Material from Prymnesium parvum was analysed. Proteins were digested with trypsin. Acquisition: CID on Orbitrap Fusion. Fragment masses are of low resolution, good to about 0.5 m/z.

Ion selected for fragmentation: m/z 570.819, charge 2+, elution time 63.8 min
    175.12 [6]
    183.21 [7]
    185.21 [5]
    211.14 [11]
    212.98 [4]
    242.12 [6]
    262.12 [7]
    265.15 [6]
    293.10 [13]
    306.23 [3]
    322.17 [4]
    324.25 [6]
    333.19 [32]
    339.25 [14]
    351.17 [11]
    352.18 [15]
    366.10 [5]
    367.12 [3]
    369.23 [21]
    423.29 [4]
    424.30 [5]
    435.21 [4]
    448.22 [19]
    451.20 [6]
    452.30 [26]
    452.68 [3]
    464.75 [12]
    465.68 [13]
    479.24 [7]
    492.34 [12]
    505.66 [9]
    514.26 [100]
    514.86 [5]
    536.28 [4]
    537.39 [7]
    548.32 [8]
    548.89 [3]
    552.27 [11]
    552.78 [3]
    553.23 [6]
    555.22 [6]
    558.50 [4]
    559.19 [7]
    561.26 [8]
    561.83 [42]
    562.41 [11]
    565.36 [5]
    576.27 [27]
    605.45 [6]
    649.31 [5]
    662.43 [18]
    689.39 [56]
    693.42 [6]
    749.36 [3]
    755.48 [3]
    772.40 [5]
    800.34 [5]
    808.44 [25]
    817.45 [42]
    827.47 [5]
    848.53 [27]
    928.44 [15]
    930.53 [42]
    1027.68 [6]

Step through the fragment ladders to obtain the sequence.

Taking the precursor at m/z 570.819 with its charge of 2+, we get a neutral mass of 1139.623 Da.

With water plus a proton (19.018) as the starting point, the y ladder from the C-terminus reads:
y1 175.12: +156.10 = R
y2 262.12: +87.00 = S
y3 333.19: +71.07 = A
y4 448.22: +115.03 = D
y5 576.27: +128.05 = K/Q
y6 689.39: +113.12 = L/I
y7 817.45: +128.06 = K/Q
y8 930.53: +113.08 = L/I
y9 1027.68: +97.15 = P
From the last y ion to the whole peptide (MH+): 112.95 = L/I

The b series is read from the N-terminus and starts from a proton (1.007):
b2 211.14: +210.13 = a gap that could be L/I + P
b3 324.25: +113.11 = L/I
b4 452.30: +128.05 = K/Q
b5 565.36: +113.06 = L/I
b6 693.42: +128.06 = K/Q
b7 808.44: +115.02 = D
MH+ minus water minus the last b ion: 314.18 = a gap that could be K/Q + W

Calculated mass 1139.630 Da; matched peptide LPLQLQDASR. The mass differences alone cannot distinguish L from I or K from Q.

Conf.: very high
Fragment assignments: y1 = 175.12, a2 = 183.21, b2 = 211.14, y2 = 262.12, b3-18 = 306.23, b3 = 324.25, y3 = 333.19, a4 = 424.30, b4-17 = 435.21, y4 = 448.22, b4 = 452.30, y8^2 = 465.68, y9^2 = 514.26, a5 = 537.39, b5-17 = 548.32, y5-17 = 559.19, precursor-18^2 = 561.83, b5 = 565.36, y5 = 576.27, y6 = 689.39, b6 = 693.42, y7-17 = 800.34, b7 = 808.44, y7 = 817.45, y8 = 930.53, y9 = 1027.68